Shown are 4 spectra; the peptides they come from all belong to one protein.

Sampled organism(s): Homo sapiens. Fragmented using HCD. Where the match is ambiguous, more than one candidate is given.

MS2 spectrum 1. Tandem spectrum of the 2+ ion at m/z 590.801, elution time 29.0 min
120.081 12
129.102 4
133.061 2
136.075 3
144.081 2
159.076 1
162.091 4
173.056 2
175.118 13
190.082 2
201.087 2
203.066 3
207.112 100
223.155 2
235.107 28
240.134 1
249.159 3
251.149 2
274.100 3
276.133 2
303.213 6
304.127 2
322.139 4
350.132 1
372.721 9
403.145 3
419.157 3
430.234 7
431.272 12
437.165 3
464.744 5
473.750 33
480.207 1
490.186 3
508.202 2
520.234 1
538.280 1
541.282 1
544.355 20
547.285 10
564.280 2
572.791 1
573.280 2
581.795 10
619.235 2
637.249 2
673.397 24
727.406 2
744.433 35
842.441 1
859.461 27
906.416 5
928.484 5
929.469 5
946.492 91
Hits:
1. SFSDAEIQKR (confident, 99%)
Peak labels:
y1 175.118
y2 303.213
y3 431.272
y4 544.355
y5 673.397
y6 744.433
y6++ 372.721
y7 859.461
y7++ 430.234
y8 946.492
y8++ 473.750
y9++ 547.285
b2 235.107
b3 322.139
b4 437.165
b5 508.202
b6 637.249
y6-NH3 727.406
y7-NH3 842.441
y8-H2O 928.484
y8-NH3 929.469
y8-H2O++ 464.744
y9-H2O++ 538.280
b3-H2O 304.127
b4-H2O 419.157
b6-H2O 619.235
a2 207.112
a5 480.207
parent-H2O++ 581.795
internal AE 201.087
internal SD 203.066
internal SDA 274.100
internal FSD 350.132
internal SDAE 403.145
Imm-F 120.081

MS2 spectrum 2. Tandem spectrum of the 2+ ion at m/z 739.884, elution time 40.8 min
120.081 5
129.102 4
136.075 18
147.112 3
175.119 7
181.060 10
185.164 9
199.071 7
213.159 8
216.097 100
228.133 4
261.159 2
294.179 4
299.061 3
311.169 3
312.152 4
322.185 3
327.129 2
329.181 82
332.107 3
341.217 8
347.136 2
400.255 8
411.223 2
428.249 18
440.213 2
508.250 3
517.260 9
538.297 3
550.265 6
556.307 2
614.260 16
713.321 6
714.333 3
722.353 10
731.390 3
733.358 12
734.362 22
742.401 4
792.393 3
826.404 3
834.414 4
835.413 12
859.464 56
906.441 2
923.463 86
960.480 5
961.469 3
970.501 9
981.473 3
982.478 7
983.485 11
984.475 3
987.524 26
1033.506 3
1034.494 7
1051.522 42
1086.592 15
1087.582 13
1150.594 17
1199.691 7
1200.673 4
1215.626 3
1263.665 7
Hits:
1. SQLVQPLVYM[Oxidation]ER (confident, 99%)
Peak labels:
y1 175.119
y4 614.260
y5 713.321
y6 826.404
y7 923.463
y8 1051.522
y9 1150.594
y10 1263.665
b2 216.097
b3 329.181
b4 428.249
b5 556.307
y7-CH4SO 859.464
y7-NH3 906.441
y8-CH4SO 987.524
y8-H2O 1033.506
y8-NH3 1034.494
y8-H2O++ 517.260
y9-CH4SO 1086.592
b2-NH3 199.071
b3-H2O 311.169
b3-NH3 312.152
b4-NH3 411.223
b5-H2O 538.297
a4 400.255
internal LV-CO 185.164
internal LV 213.159
internal VQ 228.133
internal QLV 341.217
Imm-Y 136.075

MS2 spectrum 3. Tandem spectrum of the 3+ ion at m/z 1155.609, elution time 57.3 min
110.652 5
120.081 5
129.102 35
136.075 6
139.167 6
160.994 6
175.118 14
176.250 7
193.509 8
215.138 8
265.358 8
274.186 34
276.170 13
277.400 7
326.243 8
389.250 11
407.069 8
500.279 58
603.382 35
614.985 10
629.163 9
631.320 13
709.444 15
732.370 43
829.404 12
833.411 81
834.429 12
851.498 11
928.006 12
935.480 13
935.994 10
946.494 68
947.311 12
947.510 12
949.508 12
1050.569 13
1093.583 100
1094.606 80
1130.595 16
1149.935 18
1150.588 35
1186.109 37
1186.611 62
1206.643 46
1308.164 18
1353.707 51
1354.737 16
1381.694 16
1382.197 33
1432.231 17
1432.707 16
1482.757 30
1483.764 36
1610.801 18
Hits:
1. KFITLTFKDPDVYSAKQEFLFLTTMPEVR (confident, 99%)
Peak labels:
y1 175.118
y2 274.186
y4 500.279
y5 631.320
y6 732.370
y7 833.411
y8 946.494
y9 1093.583
y10 1206.643
y11 1353.707
y12 1482.757
y13 1610.801
y20++ 1186.109
b2 276.170
b3 389.250
b5 603.382
b7 851.498
b9 1094.606
b16++ 928.006
b20++ 1186.611
b22-NH3++ 1308.164
parent-NH3+++ 1149.935
internal IT 215.138
Imm-F 120.081
Imm-Y 136.075
y12 isotope 1483.764

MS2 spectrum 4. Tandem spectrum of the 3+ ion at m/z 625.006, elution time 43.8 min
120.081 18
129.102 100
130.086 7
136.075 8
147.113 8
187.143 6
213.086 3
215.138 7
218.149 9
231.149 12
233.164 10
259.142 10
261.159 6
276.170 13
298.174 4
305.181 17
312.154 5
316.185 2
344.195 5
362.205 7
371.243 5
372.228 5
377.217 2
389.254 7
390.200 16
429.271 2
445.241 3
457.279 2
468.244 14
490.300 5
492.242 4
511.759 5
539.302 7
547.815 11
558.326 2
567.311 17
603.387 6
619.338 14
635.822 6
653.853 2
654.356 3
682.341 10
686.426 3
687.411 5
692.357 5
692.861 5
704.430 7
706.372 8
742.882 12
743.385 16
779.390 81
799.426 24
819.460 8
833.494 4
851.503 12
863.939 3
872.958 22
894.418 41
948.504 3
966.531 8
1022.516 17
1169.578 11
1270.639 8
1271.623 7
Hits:
1. KFITLTFKDPDVYSAK (confident, 99%)
Peak labels:
y1 147.113
y2 218.149
y3 305.181
y4 468.244
y5 567.311
y6 682.341
y7 779.390
y7++ 390.200
y8 894.418
y9 1022.516
y9++ 511.759
y10 1169.578
y11 1270.639
y11++ 635.822
y12++ 692.357
y13++ 742.882
y14++ 799.426
y15++ 872.958
b2 276.170
b3 389.254
b4 490.300
b5 603.387
b6 704.430
b7 851.503
b9++ 547.815
b11++ 653.853
y1-H2O 129.102
y1-NH3 130.086
b2-NH3 259.142
b3-H2O 371.243
b3-NH3 372.228
b6-H2O 686.426
b6-NH3 687.411
b7-H2O 833.494
b9-NH3++ 539.302
parent-NH3+++ 619.338
internal IT-CO 187.143
internal DP 213.086
internal IT 215.138
internal FI-CO 233.164
internal FI 261.159
internal TLT-H2O 298.174
internal PDV 312.154
internal TLT 316.185
internal FIT-H2O 344.195
internal FIT 362.205
internal TFK 377.217
internal ITLT 429.271
internal TFKD 492.242
Imm-F 120.081
Imm-Y 136.075
b11++ isotope 654.356
y12++ isotope 692.861
y13++ isotope 743.385

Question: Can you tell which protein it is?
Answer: Carbohydrate sulfotransferase 10 (CHST10, O43529).

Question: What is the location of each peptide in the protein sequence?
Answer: KFITLTFKDPDVYSAK (23-38), KFITLTFKDPDVYSAKQEFLFLTTMPEVR (23-51), SQLVQPLVYMER (73-84), SFSDAEIQKR (169-178).

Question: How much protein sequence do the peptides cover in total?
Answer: The protein has 356 residues and they cover 51 of them (14%).